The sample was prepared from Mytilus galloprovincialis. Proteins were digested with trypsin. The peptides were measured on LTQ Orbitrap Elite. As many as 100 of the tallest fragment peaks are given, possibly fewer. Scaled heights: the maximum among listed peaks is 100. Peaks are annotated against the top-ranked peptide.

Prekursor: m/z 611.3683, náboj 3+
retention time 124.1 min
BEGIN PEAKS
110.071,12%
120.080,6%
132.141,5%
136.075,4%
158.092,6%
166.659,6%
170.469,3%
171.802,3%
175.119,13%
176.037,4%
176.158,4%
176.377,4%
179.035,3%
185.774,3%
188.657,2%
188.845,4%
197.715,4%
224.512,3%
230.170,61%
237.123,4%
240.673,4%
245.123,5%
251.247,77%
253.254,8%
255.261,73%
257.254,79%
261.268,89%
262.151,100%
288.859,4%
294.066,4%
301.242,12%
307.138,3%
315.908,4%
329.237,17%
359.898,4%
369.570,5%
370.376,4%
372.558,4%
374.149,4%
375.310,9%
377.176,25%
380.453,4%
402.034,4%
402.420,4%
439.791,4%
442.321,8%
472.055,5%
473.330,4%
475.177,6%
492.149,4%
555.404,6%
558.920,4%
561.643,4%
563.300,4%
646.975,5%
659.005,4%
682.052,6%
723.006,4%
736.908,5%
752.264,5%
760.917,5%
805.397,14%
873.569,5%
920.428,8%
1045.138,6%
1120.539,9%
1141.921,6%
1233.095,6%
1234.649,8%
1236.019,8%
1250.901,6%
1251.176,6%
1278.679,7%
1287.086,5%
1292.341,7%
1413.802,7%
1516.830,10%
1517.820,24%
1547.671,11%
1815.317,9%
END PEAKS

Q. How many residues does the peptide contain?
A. 12 residues in total.

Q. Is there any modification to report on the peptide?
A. Yes, report a TMT 6/10/11-plex tag on the N-terminus and a TMT 6/10/11-plex tag on K4.

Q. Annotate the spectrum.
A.
  158.092 y1-NH3
  175.119 y1
  230.170 whole tag
  245.123 y2-NH3
  262.151 y2
  301.242 a1
  329.237 b1
  377.176 y3
  442.321 b2
  475.177 y4-NH3
  555.404 b3
  805.397 y7
  920.428 y8

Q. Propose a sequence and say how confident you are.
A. (+229.16)-VILK(+229.16)DTVLDDSR
Probability correct: 99%

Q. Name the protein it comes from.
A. Vacuolar protein sorting-associated protein 13A/C (MGAL_10B070249, A0A8B6GML2), residues 1444 to 1455; the same sequence is also encoded elsewhere (other genes: 1).